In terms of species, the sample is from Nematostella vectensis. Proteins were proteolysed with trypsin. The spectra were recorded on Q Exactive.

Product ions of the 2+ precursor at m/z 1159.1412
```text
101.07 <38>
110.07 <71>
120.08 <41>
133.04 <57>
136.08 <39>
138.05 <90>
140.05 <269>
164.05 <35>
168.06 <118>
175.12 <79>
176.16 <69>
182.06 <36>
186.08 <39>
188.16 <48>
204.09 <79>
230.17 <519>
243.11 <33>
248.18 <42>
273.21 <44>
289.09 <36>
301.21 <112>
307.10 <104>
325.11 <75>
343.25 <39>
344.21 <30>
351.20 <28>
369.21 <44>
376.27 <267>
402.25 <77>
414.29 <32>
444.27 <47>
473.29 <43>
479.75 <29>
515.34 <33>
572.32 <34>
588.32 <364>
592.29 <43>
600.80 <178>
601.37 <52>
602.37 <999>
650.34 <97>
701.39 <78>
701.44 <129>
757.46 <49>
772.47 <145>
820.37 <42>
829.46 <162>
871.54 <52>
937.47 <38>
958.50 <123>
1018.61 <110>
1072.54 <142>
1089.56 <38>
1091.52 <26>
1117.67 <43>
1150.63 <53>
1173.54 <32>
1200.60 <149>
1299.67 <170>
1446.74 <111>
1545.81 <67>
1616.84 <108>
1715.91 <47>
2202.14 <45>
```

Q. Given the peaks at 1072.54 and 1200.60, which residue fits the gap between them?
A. Taking the difference yields 128.06, in agreement with glutamine (Q), residue mass 128.06.

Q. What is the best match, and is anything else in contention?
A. (+229.16)-ATADLQENQVFVAVPEK(+229.16) (99%)

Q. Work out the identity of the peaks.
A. 101.07 (immonium Q), 120.08 (immonium F), 230.17 (whole tag), 243.11 (internal-NQ), 273.21 (a1), 301.21 (b1), 376.27 (y1), 402.25 (b2), 473.29 (b3), 588.32 (b4), 602.37 (y3), 701.39 (b5), 701.44 (y4), 772.47 (y5), 829.46 (b6), 871.54 (y6), 958.50 (b7), 1018.61 (y7), 1072.54 (b8), 1117.67 (y8), 1150.63 (precursor-NH3++), 1200.60 (b9), 1299.67 (b10), 1446.74 (b11), 1545.81 (b12), 1616.84 (b13), 1715.91 (b14)